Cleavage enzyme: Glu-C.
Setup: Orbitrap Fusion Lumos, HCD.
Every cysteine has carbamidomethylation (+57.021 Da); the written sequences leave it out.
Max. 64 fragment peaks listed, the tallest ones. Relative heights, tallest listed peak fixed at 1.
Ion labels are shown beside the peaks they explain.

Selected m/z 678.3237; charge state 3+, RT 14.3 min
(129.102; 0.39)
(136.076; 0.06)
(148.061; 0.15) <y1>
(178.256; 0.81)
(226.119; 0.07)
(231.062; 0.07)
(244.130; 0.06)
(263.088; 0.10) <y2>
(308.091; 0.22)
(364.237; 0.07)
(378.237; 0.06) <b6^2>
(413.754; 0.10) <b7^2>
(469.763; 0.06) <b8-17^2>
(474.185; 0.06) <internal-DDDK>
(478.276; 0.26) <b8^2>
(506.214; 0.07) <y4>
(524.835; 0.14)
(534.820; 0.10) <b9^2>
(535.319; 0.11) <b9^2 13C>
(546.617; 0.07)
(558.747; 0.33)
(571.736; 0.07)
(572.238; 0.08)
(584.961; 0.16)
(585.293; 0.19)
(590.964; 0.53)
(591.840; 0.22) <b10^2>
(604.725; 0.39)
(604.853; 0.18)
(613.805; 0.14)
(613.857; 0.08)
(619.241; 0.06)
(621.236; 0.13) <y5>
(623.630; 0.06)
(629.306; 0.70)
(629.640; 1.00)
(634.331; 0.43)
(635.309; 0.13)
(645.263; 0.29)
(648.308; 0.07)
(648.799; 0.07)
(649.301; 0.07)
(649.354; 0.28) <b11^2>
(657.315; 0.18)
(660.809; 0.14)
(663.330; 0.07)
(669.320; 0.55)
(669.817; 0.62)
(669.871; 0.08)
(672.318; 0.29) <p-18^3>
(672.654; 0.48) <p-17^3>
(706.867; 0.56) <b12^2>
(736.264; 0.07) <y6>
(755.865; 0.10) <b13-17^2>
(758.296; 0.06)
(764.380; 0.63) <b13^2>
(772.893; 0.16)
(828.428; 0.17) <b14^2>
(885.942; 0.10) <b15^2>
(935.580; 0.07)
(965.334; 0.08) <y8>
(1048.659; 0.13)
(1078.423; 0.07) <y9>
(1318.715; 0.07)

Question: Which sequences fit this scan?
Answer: {"RRKSQVAELNDDDKDDE": 0.99}

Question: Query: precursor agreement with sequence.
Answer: m/z (calc) = 678.3225; error = +1.7 ppm.